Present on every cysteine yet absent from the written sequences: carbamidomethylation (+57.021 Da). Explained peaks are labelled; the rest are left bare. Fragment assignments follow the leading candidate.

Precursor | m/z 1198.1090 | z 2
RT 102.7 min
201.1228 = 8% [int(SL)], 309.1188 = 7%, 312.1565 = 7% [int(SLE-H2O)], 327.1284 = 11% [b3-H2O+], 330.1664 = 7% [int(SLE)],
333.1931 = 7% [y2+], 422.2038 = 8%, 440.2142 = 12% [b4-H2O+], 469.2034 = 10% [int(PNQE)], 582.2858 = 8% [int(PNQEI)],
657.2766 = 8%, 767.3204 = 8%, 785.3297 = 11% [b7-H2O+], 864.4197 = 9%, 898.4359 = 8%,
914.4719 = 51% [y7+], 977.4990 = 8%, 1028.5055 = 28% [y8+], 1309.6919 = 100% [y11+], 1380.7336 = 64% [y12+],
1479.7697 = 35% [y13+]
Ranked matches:
1) EQSLEDTIVAPAINPNQEIWK [0.90]
Elemental formula: C106H167N27O36
Precursor error: -1.4 ppm
Explained intensity: 87%
Bond coverage: 6 of 20
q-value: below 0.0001
Source protein: Mid-cell-anchored protein Z (mapZ, A0AAX1JZV0)
Position in protein: 120-140
Protein's organism: Streptococcus mutans
Precursor neutral mass: 2394.203 Da
Stretches of unproven order: E1-I8, P11-I13, P15-I19, W20-K21

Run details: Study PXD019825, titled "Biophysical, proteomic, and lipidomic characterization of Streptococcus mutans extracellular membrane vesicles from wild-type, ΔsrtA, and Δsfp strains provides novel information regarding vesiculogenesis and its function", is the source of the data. The sample under study is from Streptococcus mutans serotype C. Sample details: material: cytoplasmic membrane; medium: Terleckyj defined medium; genotype: srtA deletion. The protease used was trypsin. Data acquired on Q Exactive HF.